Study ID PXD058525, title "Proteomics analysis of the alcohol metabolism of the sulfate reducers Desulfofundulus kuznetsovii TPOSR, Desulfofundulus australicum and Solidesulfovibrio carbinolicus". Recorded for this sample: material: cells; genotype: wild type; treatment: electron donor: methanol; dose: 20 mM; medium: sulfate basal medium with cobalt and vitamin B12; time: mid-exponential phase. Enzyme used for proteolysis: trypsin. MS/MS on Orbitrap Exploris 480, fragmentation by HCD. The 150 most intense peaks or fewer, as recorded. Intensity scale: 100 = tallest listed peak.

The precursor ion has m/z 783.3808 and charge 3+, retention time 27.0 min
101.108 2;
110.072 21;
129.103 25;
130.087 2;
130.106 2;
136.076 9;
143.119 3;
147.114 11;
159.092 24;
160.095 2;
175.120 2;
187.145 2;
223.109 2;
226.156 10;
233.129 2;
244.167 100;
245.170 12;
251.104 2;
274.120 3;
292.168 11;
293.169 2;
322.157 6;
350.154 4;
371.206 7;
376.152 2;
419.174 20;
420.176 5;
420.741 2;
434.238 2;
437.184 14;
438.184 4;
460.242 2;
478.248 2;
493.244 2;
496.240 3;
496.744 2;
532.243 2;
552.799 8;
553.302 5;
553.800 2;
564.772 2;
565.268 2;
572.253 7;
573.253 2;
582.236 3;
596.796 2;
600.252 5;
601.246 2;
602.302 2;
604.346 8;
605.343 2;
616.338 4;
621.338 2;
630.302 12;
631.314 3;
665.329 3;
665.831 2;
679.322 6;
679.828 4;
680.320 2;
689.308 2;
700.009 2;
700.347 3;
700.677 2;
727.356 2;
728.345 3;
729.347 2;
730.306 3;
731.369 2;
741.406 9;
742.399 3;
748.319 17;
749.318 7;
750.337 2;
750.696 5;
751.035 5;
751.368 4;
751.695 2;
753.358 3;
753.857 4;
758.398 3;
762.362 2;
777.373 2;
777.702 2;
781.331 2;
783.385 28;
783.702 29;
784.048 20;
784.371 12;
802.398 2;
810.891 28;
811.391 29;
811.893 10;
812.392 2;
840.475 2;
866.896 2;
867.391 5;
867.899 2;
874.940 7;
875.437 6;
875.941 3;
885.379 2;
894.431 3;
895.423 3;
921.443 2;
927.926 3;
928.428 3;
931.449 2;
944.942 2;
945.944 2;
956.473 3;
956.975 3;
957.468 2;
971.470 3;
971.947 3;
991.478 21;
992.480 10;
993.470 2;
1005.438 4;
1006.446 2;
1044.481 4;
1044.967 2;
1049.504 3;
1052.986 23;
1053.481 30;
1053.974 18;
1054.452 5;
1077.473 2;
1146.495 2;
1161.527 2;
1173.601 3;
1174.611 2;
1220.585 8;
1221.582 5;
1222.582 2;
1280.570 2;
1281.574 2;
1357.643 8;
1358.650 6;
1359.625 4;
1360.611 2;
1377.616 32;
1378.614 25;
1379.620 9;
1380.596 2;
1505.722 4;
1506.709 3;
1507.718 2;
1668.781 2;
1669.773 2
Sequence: YSWYKPGAD(-18.01)GLHPYDGVTDPK [80%]
Annotation: 101.108 is imm K, 110.072 is imm H, 129.103 is y1-H2O, 130.087 is y1-NH3, 130.106 is y1-H2O isotope, 136.076 is imm Y, 147.114 is y1, 159.092 is imm W, 160.095 is imm W isotope, 223.109 is a2, 226.156 is y2-H2O, 244.167 is y2, 245.170 is y2 isotope, 251.104 is b2, 274.120 is int SW, 292.168 is int YK, 293.169 is int YK isotope, 322.157 is int WY-CO, 350.154 is int WY, 376.152 is int PYD, 419.174 is b3-H2O, 420.176 is b3-H2O isotope, 437.184 is b3, 438.184 is b3 isotope, 460.242 is y4, 478.248 is int WYK, 493.244 is int PGAD(-18.01)GL, 496.240 is y9++, 496.744 is y9++ isotope, 532.243 is int PYDGV, 564.772 is y10++, 565.268 is y10++ isotope, 572.253 is a4, 573.253 is a4 isotope, 582.236 is b4-H2O, 600.252 is b4, 616.338 is y6, 679.322 is b12++, 679.828 is b12++ isotope, 700.009 is y19+++, 700.347 is a5, 728.345 is b5, 729.347 is b5 isotope, 731.369 is y7, 753.358 is y15-H2O++, 753.857 is y15-NH3++, 762.362 is y15++, 777.373 is precursor-H2O+++, 777.702 is precursor-H2O+++ isotope, 810.891 is y16++, 811.391 is y16++ isotope, 811.893 is y16++ 2nd isotope, 812.392 is y16++ 3rd isotope, 866.896 is b15++, 867.391 is b15++ isotope, 867.899 is b15++ 2nd isotope, 874.940 is y17++, 875.437 is y17++ isotope, 875.941 is y17++ 2nd isotope, 894.431 is y8, 944.942 is b17++, 956.473 is y18++, 956.975 is y18++ isotope, 957.468 is y18++ 2nd isotope, 991.478 is y9, 992.480 is y9 isotope, 1044.481 is b19-NH3++, 1049.504 is y19++, 1052.986 is b19++, 1053.481 is b19++ isotope, 1220.585 is b11, 1221.582 is b11 isotope, 1222.582 is b11 2nd isotope, 1357.643 is b12, 1358.650 is b12 isotope, 1505.722 is y15-H2O